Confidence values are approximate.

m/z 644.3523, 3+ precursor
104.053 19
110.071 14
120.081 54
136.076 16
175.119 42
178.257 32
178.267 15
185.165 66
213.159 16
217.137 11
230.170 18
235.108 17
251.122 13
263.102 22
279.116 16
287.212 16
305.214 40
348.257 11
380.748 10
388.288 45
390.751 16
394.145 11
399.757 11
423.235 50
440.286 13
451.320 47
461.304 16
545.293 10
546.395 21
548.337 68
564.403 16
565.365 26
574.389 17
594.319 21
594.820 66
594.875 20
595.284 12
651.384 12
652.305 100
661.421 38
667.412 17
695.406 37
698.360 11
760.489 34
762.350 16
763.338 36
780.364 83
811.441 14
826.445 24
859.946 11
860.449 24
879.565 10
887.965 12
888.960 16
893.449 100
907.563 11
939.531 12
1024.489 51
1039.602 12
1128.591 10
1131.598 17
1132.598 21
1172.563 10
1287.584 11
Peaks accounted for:
mz,ion
104.053,immonium M
120.081,immonium F
175.119,y(1)
185.165,a(2)
213.159,b(2)
235.108,int. DF-28
251.122,int. FM-28
263.102,int. DF
279.116,int. FM
305.214,cleaved tag
380.748,b(4)(2+)
394.145,int. DFM
423.235,y(3)
546.395,int. IK(+304.21)
548.337,int. K(+304.21)D
595.284,y(5)
652.305,y(6)
661.421,int. IK(+304.21)D
695.406,int. K(+304.21)DF
760.489,b(4)
762.350,y(7)-18
763.338,y(7)-17
780.364,y(7)
826.445,int. K(+304.21)DFM
859.946,y(12)(2+)
879.565,a(5)
893.449,y(8)
907.563,b(5)
1024.489,y(9)
Match: VIK(+304.21)DFMIQGGDFTR
Match probability: 99%
Modified residues: a TMTpro tag on K3
Formula: C81[13C]7H140N20[15N]2O24S
Theoretical neutral mass: 1930.0307 Da
Precursor error: +2.3 ppm
Share of listed intensity explained: 61%
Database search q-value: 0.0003
Protein match: Peptidyl-prolyl cis-trans isomerase B (Ppib, P24369)
Residues: 96-109
Protein's organism: Mus musculus
Observed mass: 1930.035 Da
Order not shown by the fragments: V1-I2, K3-D4, G10-D11, F12-T13

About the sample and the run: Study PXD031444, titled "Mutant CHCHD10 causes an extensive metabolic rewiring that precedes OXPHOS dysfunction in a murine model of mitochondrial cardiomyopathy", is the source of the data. Organism: Mus musculus. Sample conditions: material: heart. The protein sample was treated with trypsin for digestion. The mass spectrometer used was Orbitrap Fusion Lumos, with HCD as the fragmentation method.